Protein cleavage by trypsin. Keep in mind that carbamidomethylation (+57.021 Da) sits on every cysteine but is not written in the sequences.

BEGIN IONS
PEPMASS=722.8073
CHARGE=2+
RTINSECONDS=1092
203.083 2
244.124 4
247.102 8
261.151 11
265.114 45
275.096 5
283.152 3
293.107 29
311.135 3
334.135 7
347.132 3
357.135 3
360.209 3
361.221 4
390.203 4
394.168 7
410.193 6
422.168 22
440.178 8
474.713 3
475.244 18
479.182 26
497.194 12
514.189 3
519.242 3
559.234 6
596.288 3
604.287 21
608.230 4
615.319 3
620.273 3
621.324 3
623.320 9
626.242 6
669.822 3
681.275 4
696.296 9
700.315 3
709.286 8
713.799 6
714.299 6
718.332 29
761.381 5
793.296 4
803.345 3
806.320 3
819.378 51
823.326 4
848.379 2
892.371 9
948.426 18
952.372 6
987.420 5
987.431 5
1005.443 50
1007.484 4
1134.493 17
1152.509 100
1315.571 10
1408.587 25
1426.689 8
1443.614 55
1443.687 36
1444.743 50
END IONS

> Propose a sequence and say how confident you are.
EYFGETNEDVNK (confident)

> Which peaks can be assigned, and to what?
- y10, 1152.509
- y7, 819.378
- y9, 1005.443
- a2, 265.114
- y6, 718.332
- b3-18, 422.168
- y5, 604.287
- y4, 475.244
- y8, 948.426
- y10-18, 1134.493
- b4, 497.194
- y2, 261.151
- y11, 1315.571
- b3, 440.178
- int. FGE, 334.135
- b5, 626.242
- precursor-17^2+, 714.299
- precursor-18^2+, 713.799
- y7^2+, 410.193
- y9-18, 987.431
- y2-17, 244.124
- b7-18, 823.326
- b5-18, 608.230
- y6-18, 700.315
- y8^2+, 474.713
- int. YF, 311.135

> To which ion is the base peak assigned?
For m/z 1152.509, the assignment is y10: the last 10 residues (FGETNEDVNK), charge 1+.